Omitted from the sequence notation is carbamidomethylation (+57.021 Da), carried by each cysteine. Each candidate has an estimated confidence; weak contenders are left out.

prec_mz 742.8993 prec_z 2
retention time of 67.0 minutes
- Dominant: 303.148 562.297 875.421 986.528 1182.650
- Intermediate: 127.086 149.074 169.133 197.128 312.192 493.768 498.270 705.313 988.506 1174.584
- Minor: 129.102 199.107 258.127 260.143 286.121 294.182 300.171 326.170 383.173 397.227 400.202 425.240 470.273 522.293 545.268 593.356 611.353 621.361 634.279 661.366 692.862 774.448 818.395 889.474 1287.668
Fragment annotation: y1-H2O (129.102); internal-PV-CO (169.133); internal-PV (197.128); b2-NH3 (286.121); y2 (294.182); b2 (303.148); internal-PDL (326.170); b3-NH3 (383.173); b3 (400.202); internal-VPDL (425.240); y9++ (493.768); internal-PVPDL (522.293); y5-NH3 (545.268); y5 (562.297); internal-PVPDLV (621.361); y6 (661.366); y7 (774.448); y8 (889.474); y9 (986.528); b11-NH3 (1174.584); y11 (1182.650)
Leading candidate: MK[Carbamyl]PVPDLVPGNFK (90%)
Elemental formula: C68H109N17O18S | Calculated monoisotopic mass: 1483.7857 Da | Precursor mass error: -1.1 ppm | Share of listed intensity explained: 67% | Bonds covered: 8 of 12 | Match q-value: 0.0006 | Source protein: Fibrinogen alpha chain (FGA, P02671) | Location: 226-238 | Organism: Homo sapiens | Measured neutral mass: 1483.784 Da | Stretches of unproven order: M1-K2, P9-N11, F12-K13

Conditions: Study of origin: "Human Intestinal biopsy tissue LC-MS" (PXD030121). The specimen is from Homo sapiens. Peptides were produced with trypsin as the protease. The peptide ions were fragmented by HCD; the mass spectrometer was Orbitrap Exploris 480.